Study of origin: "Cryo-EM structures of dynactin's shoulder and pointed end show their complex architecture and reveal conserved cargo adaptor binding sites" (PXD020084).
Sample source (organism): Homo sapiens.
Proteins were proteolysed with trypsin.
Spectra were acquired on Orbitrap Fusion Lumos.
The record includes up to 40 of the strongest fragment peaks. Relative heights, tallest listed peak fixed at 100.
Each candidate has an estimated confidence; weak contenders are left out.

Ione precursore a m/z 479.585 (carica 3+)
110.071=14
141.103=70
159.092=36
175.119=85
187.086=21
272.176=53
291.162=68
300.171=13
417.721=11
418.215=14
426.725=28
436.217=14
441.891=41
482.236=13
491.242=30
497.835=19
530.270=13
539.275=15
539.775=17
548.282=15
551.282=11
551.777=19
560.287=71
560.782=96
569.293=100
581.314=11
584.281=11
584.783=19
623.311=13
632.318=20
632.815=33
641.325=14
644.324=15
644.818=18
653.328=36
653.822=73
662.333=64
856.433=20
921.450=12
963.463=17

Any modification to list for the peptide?
Negative.

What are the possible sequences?
1) LWGIDRDSYRR	very strong, 98%

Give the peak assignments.
ion	m/z
imm W	159.092
y1	175.119
a2	272.176
y4(2+)	291.162
b2	300.171
y6-H2O(2+)	417.721
y6-NH3(2+)	418.215
y6(2+)	426.725
y10(3+)	441.891
y9-H2O(2+)	560.287
y9-NH3(2+)	560.782
y9(2+)	569.293
y4	581.314
b10-NH3(2+)	623.311
y10-H2O(2+)	653.328
y10-NH3(2+)	653.822
y10(2+)	662.333
b7	856.433